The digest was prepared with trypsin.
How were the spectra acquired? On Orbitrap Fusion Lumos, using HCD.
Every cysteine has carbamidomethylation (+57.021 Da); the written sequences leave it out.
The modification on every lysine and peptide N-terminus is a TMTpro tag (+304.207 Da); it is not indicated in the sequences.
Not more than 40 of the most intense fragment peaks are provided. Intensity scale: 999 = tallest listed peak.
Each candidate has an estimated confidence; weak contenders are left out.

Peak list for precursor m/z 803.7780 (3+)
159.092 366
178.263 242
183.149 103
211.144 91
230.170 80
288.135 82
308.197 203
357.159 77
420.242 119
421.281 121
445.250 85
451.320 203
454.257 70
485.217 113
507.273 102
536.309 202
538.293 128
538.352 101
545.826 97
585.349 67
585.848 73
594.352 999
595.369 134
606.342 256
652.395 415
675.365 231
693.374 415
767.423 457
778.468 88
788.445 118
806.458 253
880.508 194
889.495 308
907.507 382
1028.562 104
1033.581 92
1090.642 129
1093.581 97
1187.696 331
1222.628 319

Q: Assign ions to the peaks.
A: immonium W (159.092), int. PL-CO (183.149), int. PL (211.144), int. TW (288.135), int. PPL (308.197), b1+ (420.242), int. PPLL (421.281), y1+ (451.320), b2+ (507.273), int. PPLLD (536.309), y2+ (538.352), y8++ (545.826), y9-H2O++ (585.349), y9-H2O++ isotope (585.848), y9++ (594.352), y3+ (595.369), b3+ (606.342), y4+ (652.395), b4-H2O+ (675.365), b4+ (693.374), y5+ (767.423), a5+ (778.468), b5-H2O+ (788.445), b5+ (806.458), y6+ (880.508), b6-H2O+ (889.495), b6+ (907.507), y8+ (1090.642), b7+ (1093.581), y9+ (1187.696), b8+ (1222.628)

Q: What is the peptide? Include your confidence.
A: DSVSITWEPPLLDGGSK
Confidence: 99%

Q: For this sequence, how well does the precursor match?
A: The m/z should be 803.7768 in theory, so the error is +1.5 ppm.

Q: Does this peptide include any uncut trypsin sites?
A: No missed cleavages.

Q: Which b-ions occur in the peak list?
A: b1, b2, b3, b4, b5, b6, b7 and b8.